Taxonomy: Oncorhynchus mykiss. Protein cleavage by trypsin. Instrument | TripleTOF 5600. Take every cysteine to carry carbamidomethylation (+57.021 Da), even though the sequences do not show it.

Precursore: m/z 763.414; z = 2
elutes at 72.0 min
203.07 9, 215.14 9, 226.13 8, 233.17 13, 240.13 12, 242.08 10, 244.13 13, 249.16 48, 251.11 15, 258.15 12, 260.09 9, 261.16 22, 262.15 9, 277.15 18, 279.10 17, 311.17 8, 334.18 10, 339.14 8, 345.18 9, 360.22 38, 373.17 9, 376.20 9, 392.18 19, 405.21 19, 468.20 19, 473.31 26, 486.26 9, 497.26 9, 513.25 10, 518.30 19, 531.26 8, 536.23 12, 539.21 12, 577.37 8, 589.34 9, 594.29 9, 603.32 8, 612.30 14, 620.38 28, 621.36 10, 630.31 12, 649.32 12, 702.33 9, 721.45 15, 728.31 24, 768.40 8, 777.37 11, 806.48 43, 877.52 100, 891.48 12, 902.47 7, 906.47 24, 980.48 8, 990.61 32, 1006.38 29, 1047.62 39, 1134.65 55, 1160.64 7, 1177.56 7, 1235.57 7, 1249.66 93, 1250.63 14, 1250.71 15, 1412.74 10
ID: LYDSGIASVFLVNK, 99%
Formula: C71H112N16O21; Backbone bonds with an ion: 11 of 13; Precursor neutral mass: 1524.813 Da
Identified fragments:
* 261.16 = y2+
* 360.22 = y3+
* 473.31 = y4+
* 620.38 = y5+
* 806.48 = y7+
* 877.52 = y8+
* 990.61 = y9+
* 1047.62 = y10+
* 1134.65 = y11+
* 1249.66 = y12+
* 1412.74 = y13+
* 277.15 = b2+
* 392.18 = b3+
* 536.23 = b5+
* 649.32 = b6+
* 906.47 = b9+
* 244.13 = y2-NH3+
* 249.16 = a2+
* 240.13 = internal-SGI-H2O
* 242.08 = internal-DSG-H2O
* 258.15 = internal-SGI
* 260.09 = internal-DSG
* 279.10 = internal-YD
* 334.18 = internal-SVF